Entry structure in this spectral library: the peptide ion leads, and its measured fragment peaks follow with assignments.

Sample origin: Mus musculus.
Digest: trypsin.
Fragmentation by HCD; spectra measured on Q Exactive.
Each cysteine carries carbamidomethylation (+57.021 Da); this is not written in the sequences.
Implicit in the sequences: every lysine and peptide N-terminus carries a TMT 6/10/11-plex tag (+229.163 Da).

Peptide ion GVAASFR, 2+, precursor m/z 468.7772
102.06 14
104.05 6
110.07 67
112.09 17 imm(R-17)
115.09 13
116.07 16
120.08 65 imm(F)
136.08 16
157.06 5
158.09 34 y1-17
167.09 7
171.08 4
175.12 100 y1
181.06 4
183.15 7
185.06 4
188.16 5
190.10 11
195.09 18
199.07 6
207.11 13 internal-SF-28
216.10 9
229.13 8
230.17 36 cleaved tag
234.10 6
235.11 7 internal-SF
239.11 6
246.16 7
248.18 35
251.10 6
273.21 4
279.10 4
287.19 11 b1
296.13 6
305.16 14 y2-17
322.19 5 y2
326.17 6
358.26 12 a2
376.28 6
386.26 18 b2
392.19 9 y3-17
409.22 30 y3
436.76 36
457.30 31 b3
459.77 6 parent-18^2+
463.23 4 y4-17
500.34 6 a4
524.25 16
528.33 42 b4
551.29 9 y5
571.32 4
587.37 11 a5
597.35 15 b5-18
615.37 41 b5
637.33 6
650.36 4 y6
707.38 9
734.38 17
734.44 5
761.39 5
764.40 4
778.42 25
779.42 36
781.43 23
Estimated confidence: confident

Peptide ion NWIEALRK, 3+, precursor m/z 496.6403
102.06 12 imm(E)
110.07 20
115.09 4
119.05 7
120.08 14
124.09 7
136.08 67
157.06 4
157.13 4
158.09 4
159.09 16 imm(W)
173.15 5
175.12 12
176.16 4
186.15 4
188.16 6
230.17 100 cleaved tag
233.16 6
248.18 42
251.65 7
272.17 3
308.19 6
316.22 6 a1
344.21 28 b1
358.75 29 y4^2+
376.27 45 y1
393.23 5
442.25 4
457.30 12
470.76 7
471.31 4
489.36 7
502.30 10 a2
515.35 14 y2-17
530.29 39 b2
565.83 39
570.38 8
571.38 8
572.85 10 y7^2+
615.38 4 a3
621.36 4
628.43 10 y3-17
629.88 9
639.40 12
640.40 17
643.37 14 b3
656.88 4
657.42 11
658.42 21
658.88 3
665.39 14
665.89 27
699.47 11 y4-17
732.45 6
739.47 6
757.48 6
772.42 21 b4
828.51 12 y5-17
843.45 9 b5
976.53 3
1171.65 4
1173.65 8
1177.67 7
1179.67 7
Estimated confidence: confident

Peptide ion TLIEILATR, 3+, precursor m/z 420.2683
100.05 2
102.06 30 imm(E)
110.07 3
112.09 5 imm(R-17)
115.09 4
116.07 5
120.08 20
144.08 5
145.10 4 internal-AT-28
157.13 5 internal-LA-28
158.09 16 y1-17
165.62 2
173.09 8 internal-AT
173.15 4
175.12 50 y1
185.13 5 internal-LA
197.13 6
199.18 8 internal-LI-28
204.17 2
215.14 8 internal-IE-28
227.17 4 internal-LI
230.17 14 cleaved tag
230.65 2 y4^2+
241.13 3
243.13 5 internal-IE
248.18 3
259.14 18 y2-17
268.14 3
276.17 17 y2
287.19 5 y5^2+
303.22 7 a1
312.17 4
313.21 4
329.19 4 y3-18
330.18 11 y3-17
331.22 50 b1
337.50 3
338.21 3
347.20 67 y3
377.24 3
400.27 5
416.31 17 a2
426.29 8 b2-18
442.28 2 y4-18
443.26 6 y4-17
443.30 3
444.30 100 b2
450.28 3
458.04 2
458.28 2
460.29 65 y4
478.29 2
506.28 7
529.39 12 a3
557.38 54 b3
573.37 26 y5
658.43 13 a4
661.43 3
684.40 7 y6-18
686.43 71 b4
702.41 12 y6
799.51 6 b5
1030.61 3
1031.42 2
Estimated confidence: confident

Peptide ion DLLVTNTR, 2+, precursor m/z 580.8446
110.07 21
112.09 16 imm(R-17)
113.07 7
115.09 6
116.07 6
136.08 6
144.08 6
157.11 4 y1-18
158.09 22 y1-17
173.15 4
175.12 72 y1
186.15 5
188.16 7
198.09 4 internal-TN-18
216.10 16 internal-TN
227.17 5 internal-LL
230.17 44 cleaved tag
241.13 5
248.18 16
259.14 21 y2-17
273.21 15
276.17 12 y2
317.14 4 internal-TNT
342.20 4
345.20 70 b1
355.17 5
356.16 8
373.18 13 y3-17
376.27 5
390.21 6 y3
430.29 17 a2
457.20 4
458.25 4
458.28 50 b2
459.44 4
474.23 7 y4-17
491.26 12 y4
543.37 12 a3
558.83 18
571.36 100 b3
571.84 14 parent-18^2+
572.33 4 parent-17^2+
590.32 14 y5
642.44 7 a4
661.74 4
670.43 58 b4
703.41 20 y6
727.44 5
753.47 13 b5-18
771.48 22 b5
772.46 5
816.49 61 y7
867.51 5 b6-18
885.52 12 b6
914.49 4
931.52 16
959.53 4
985.53 5
988.55 6
1002.56 24
1003.55 46
1005.57 29
1006.56 31
1034.25 4
Estimated confidence: confident

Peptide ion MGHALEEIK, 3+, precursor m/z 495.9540
102.06 4 imm(E)
110.07 61 imm(H)
120.08 2
136.08 4
157.13 7 internal-AL-28
159.09 8
167.09 3
170.06 1
173.15 2
175.12 2
176.16 2
185.13 4 internal-AL
188.16 2
197.13 2
215.14 5 internal-LE-28
230.17 32 cleaved tag
231.10 1 internal-EE-28
243.13 4 internal-LE
248.18 32
259.09 2 internal-EE
263.65 2
264.15 78
277.65 3
278.15 100 b3^2+
299.67 7
313.67 32 b4^2+
315.26 2
333.21 2 a1
343.25 4
356.21 5
358.23 1
359.25 1 y1-17
361.21 6 b1
365.24 1
370.21 4 b5^2+
372.18 2 internal-LEE
375.27 2
376.27 45 y1
390.24 1 a2
393.23 4
410.26 3
418.23 33 b2
434.73 4 b6^2+
489.36 19 y2
499.25 1 b7^2+
506.32 4
511.30 2
513.33 2
521.29 4
527.29 12 a3
555.29 31 b3
598.33 4 a4
600.39 4 y3-18
618.40 14 y3
626.33 14 b4
643.38 2
661.71 1
711.42 2 a5
729.43 5 y4-18
739.41 2 b5
747.44 16 y4
860.53 4 y5
868.45 1 b6
1034.24 1
Estimated confidence: confident